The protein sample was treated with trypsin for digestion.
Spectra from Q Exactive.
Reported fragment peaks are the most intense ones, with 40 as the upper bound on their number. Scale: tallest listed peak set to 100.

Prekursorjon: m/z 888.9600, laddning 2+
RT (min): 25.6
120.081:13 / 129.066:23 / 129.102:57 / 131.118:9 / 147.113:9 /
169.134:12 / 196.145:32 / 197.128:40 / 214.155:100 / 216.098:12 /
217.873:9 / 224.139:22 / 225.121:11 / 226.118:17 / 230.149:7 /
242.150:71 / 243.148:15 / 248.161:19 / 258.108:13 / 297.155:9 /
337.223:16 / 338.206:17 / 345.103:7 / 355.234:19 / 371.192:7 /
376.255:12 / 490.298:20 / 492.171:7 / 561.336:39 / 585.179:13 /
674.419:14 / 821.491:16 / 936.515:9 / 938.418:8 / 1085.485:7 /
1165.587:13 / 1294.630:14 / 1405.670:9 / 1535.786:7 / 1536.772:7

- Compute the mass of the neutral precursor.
  1775.905 Da; that is (m/z − 1.00728) times 2.

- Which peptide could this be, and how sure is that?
  - QILQENDDFIANKTK (confident)

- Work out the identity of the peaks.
  147.113 y1 | 248.161 y2 | 376.255 y3 | 490.298 y4 | 561.336 y5 | 674.419 y6 | 821.491 y7 | 936.515 y8 | 1165.587 y10 | 1294.630 y11 | 242.150 b2 | 355.234 b3 | 129.102 y1-H2O | 230.149 y2-H2O | 1405.670 y12-NH3 | 224.139 b2-H2O | 225.121 b2-NH3 | 337.223 b3-H2O | 338.206 b3-NH3 | 938.418 b8-H2O | 1085.485 b9-H2O | 214.155 a2 | 258.108 internal-QE | 345.103 internal-NDD | 371.192 internal-LQE | 492.171 internal-NDDF | 120.081 imm. F

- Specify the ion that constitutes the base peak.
  The signal at m/z 214.155 corresponds to a2, namely the first 2 residues (QI), charge 1+, minus CO.

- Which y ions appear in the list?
  y1, y2, y3, y4, y5, y6, y7, y8, y10 and y11.